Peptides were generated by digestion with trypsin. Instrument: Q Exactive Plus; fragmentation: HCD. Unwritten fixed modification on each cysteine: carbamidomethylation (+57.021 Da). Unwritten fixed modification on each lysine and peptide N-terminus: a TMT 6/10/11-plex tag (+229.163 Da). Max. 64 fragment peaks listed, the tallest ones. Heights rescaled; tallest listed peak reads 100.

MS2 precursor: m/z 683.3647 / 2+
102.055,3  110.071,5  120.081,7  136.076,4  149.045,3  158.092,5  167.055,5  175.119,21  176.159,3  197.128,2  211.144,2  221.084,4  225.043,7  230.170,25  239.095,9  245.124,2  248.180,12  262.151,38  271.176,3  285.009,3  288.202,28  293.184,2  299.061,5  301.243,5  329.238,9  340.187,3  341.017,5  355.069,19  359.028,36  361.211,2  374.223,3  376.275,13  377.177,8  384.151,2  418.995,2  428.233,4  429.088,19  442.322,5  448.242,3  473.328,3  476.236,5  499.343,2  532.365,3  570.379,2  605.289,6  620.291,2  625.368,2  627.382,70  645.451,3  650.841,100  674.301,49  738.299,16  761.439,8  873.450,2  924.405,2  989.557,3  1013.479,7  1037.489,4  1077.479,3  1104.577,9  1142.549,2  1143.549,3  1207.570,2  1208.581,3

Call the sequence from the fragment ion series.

The precursor appears at m/z 683.3647 with charge 2+; its neutral mass is 1364.715 Da.

y ladder (C-terminus first), start = water + proton (19.018):
y1 175.119: +156.101 = R
y2 262.151: +87.032 = S
y3 377.177: +115.026 = D
y5 605.289: +228.112 = a gap that may be D + L/I, or E + V, or M + P (this step gives no order)
y 924.405: +319.116 = a gap, not read here
y 1037.489: +113.084 = L/I
Intact peptide (MH+) less the final y ion: 328.23 = V with the terminal +229.16

From the N-terminus, the b series, with one proton (1.007) as its origin:
b1 329.238: +328.231 = V with the terminal +229.16
b2 442.322: +113.084 = L/I
b3 499.343: +57.021 = G
b5 761.439: +262.096 = a gap that may be D + F, or M + M (this step gives no order)
b7 989.557: +228.118 = a gap that may be D + L/I, or E + V (this step gives no order)
b8 1104.577: +115.020 = D
How far from the last b ion to MH+ minus water? 243.13 = a gap that may be R + S (this step gives no order)

That gives VLG[262.096][228.118]DSR; these steps do not settle the rest. Any L could be I.

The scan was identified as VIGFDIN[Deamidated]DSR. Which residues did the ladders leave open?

The gap of 262.096 is FD, calculated 262.095.
The gap of 228.118 is IN[Deamidated], calculated 228.111.
The whole peptide comes to 1364.714 Da, against 1364.715 measured.

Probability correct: 98%
Labelled peaks: 262.151 (y2) | 230.170 (intact tag) | 175.119 (y1) | 329.238 (b1) | 1104.577 (b8) | 761.439 (b5) | 377.177 (y3) | 120.081 (immonium F) | 605.289 (y5) | 301.243 (a1) | 158.092 (y1-NH3) | 442.322 (b2) | 1037.489 (y9) | 989.557 (b7) | 245.124 (y2-NH3) | 924.405 (y8) | 499.343 (b3)